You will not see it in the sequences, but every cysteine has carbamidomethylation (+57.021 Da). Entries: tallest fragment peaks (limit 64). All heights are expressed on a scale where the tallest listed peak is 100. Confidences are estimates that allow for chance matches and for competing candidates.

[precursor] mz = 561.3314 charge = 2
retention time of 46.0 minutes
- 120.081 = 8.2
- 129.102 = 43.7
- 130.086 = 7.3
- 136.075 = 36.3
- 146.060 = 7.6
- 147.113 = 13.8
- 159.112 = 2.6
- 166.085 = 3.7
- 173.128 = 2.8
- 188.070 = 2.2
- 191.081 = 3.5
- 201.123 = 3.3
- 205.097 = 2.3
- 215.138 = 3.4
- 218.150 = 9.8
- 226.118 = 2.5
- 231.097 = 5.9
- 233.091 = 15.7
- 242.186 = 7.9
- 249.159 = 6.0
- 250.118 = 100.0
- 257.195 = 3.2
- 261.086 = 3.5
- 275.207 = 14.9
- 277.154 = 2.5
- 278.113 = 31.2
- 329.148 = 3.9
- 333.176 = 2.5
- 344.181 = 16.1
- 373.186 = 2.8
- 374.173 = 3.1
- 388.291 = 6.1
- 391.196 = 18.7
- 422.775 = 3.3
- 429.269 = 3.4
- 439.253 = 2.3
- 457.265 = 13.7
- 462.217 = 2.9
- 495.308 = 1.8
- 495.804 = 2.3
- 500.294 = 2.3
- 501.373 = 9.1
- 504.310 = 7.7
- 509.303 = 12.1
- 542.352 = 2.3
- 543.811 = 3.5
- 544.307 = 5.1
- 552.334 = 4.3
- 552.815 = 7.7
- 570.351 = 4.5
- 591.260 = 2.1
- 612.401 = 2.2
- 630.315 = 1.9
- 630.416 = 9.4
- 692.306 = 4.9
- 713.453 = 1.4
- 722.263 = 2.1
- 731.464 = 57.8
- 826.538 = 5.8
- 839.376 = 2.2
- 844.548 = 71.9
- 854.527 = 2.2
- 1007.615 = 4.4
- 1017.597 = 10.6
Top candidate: NYLTELLKK
Posterior probability: 99%
Calculated monoisotopic mass: 1120.6492 Da
Mass error: -0.9 ppm
Source protein: Ethanolamine-phosphate phospho-lyase (ETNPPL, Q8TBG4)
Location: 341-349
Taxon: Homo sapiens
Observed mass: 1120.648 Da
Stretches of unproven order: none
Matched peaks: y(1)-H2O at 129.102 | y(1)-NH3 at 130.086 | imm. Y at 136.075 | y(1) at 147.113 | int LT at 215.138 | int TE at 231.097 | int LK at 242.186 | int YL-CO at 249.159 | a(2) at 250.118 | y(2)-H2O at 257.195 | b(2)-NH3 at 261.086 | y(2) at 275.207 | int YL at 277.154 | b(2) at 278.113 | int LTE at 344.181 | b(3)-H2O at 373.186 | b(3)-NH3 at 374.173 | y(3) at 388.291 | b(3) at 391.196 | y(7)^2 at 422.775 | int LTEL at 457.265 | y(8)-H2O^2 at 495.308 | y(4) at 501.373 | y(8)^2 at 504.310 | parent-NH3^2 at 552.815 | y(5)-H2O at 612.401 | y(5) at 630.416 | y(6)-H2O at 713.453 | y(6) at 731.464 | y(7)-H2O at 826.538 | y(7) at 844.548 | y(8) at 1007.615

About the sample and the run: Sample source (organism): Homo sapiens. MS2 fragmentation method: HCD.